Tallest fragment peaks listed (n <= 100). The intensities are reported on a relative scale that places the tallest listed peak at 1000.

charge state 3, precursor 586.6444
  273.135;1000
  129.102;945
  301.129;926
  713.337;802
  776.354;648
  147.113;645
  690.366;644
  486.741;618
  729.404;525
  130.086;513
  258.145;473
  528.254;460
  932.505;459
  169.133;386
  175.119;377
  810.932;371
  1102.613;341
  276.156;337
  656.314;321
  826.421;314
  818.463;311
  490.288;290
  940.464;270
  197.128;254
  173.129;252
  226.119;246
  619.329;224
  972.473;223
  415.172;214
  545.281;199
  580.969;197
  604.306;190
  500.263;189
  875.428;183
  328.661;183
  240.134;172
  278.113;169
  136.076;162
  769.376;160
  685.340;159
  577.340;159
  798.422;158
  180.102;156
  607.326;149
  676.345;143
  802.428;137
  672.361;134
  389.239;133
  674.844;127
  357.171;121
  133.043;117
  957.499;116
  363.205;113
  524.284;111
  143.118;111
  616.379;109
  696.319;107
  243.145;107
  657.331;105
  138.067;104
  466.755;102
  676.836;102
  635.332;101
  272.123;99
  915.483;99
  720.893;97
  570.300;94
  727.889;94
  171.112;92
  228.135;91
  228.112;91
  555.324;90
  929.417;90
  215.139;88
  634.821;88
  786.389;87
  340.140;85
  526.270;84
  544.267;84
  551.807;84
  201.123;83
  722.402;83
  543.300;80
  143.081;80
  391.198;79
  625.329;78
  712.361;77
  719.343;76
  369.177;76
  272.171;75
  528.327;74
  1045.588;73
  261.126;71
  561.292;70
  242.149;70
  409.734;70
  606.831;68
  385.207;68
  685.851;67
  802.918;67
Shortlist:
#1 HYGGLQGLNKAETLEK (0.99)
PTMs: none | Precursor mass error: +0.3 ppm | Matched intensity: 68% | Backbone bonds with an ion: 14 of 15 | From protein: 2,3-bisphosphoglycerate-dependent phosphoglycerate mutase (gpmA, Q0RS35) | Species: Frankia alni
Ion assignments:
ion	m/z
a2	273.14
y1-H2O	129.10
b2	301.13
b7	713.34
y1	147.11
y6	690.37
y14++	729.40
y1-NH3	130.09
y2-H2O	258.15
b5	528.25
y8	932.51
y15++	810.93
y10	1102.61
y2	276.16
b6	656.31
b8	826.42
y7	818.46
y4	490.29
b9	940.46
int. TL-H2O	197.13
y5	619.33
b4	415.17
p-NH3+++	580.97
a5	500.26
b6++	328.66
int. YGG	278.11
Imm-Y	136.08
b13++	685.34
a8	798.42
y11-NH3++	607.33
b13-H2O++	676.35
y15-NH3++	802.43
y6-H2O	672.36
y3	389.24
b7++	357.17
int. GL-CO	143.12
int. NK	243.15
y8++	466.76
b13-NH3++	676.84
y8-NH3	915.48
y14-NH3++	720.89
b11++	570.30
int. GL	171.11
int. LN	228.14
int. TL	215.14
b12++	634.82
b3-H2O	340.14
b10-NH3++	526.27
y10++	551.81
y10-NH3++	543.30
int. YGGL	391.20
y9	1045.59
b11-H2O++	561.29
int. LQ	242.15
y7++	409.73
y11-H2O++	606.83

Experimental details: Sample organism: Frankia alni ACN14a. Sample conditions: strain: ACN14a. Proteolysis was carried out with trypsin. The measurements were made on Q Exactive.